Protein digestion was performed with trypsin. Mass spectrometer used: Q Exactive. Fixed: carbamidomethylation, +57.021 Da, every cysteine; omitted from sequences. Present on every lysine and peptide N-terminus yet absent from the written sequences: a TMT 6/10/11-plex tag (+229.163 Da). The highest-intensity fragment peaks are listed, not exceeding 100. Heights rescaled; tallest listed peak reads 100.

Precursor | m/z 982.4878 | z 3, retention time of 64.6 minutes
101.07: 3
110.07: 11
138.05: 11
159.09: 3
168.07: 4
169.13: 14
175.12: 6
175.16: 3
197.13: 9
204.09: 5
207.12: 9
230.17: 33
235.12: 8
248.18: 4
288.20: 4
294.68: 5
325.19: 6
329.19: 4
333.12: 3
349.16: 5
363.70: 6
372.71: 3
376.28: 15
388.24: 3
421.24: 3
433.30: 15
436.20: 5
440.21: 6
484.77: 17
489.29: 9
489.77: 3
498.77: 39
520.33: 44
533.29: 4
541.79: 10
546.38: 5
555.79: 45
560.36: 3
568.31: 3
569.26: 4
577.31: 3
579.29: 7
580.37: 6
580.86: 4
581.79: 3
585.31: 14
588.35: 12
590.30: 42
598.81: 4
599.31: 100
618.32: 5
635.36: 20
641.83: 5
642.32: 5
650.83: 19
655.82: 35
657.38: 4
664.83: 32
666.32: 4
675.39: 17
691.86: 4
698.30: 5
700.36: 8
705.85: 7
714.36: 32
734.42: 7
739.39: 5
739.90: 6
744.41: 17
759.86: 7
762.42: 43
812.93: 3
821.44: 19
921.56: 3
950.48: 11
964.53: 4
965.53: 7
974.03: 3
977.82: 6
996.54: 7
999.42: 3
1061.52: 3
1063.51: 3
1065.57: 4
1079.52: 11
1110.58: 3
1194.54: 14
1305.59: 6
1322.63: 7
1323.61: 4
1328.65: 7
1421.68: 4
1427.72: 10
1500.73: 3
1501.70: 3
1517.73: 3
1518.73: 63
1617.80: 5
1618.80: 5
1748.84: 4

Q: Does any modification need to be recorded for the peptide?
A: The answer is no.

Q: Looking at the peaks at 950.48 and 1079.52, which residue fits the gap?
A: Delta = 129.04; match: glutamate (E) (residue mass 129.04).

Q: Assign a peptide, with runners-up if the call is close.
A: GTTVSSPHNSMVPVQDEEWDSGK (very high, 99%)

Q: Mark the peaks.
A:
101.07,Imm-Q
110.07,Imm-H
159.09,Imm-W
169.13,internal VP-CO
197.13,internal VP
207.12,internal PH-CO
230.17,whole tag
235.12,internal PH
325.19,internal PVQ
333.12,internal NSM
349.16,internal PHN
376.28,y1
388.24,b2
433.30,y2
436.20,internal SPHN
440.21,internal PVQD
489.29,b3
489.77,b8-H2O(2+)
498.77,b8(2+)
520.33,y3
555.79,b9(2+)
560.36,a4
569.26,internal PVQDE
588.35,b4
590.30,b10-H2O(2+)
599.31,b10(2+)
635.36,y4
655.82,b11-H2O(2+)
657.38,b5-H2O
664.83,b11(2+)
675.39,b5
698.30,internal PVQDEE
705.85,b12-NH3(2+)
714.36,b12(2+)
734.42,a6
744.41,b6-H2O
759.86,y11(2+)
762.42,b6
821.44,y5
950.48,y6
996.54,b8
1061.52,y7-H2O
1079.52,y7
1110.58,b9
1194.54,y8
1305.59,y9-NH3
1328.65,b11
1421.68,y10
1427.72,b12
1500.73,y11-H2O
1501.70,y11-NH3
1518.73,y11
1617.80,y12
1618.80,y12 iso1
1748.84,y13

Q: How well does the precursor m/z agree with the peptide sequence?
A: The m/z calculates to 982.4832, so the error is +4.7 ppm.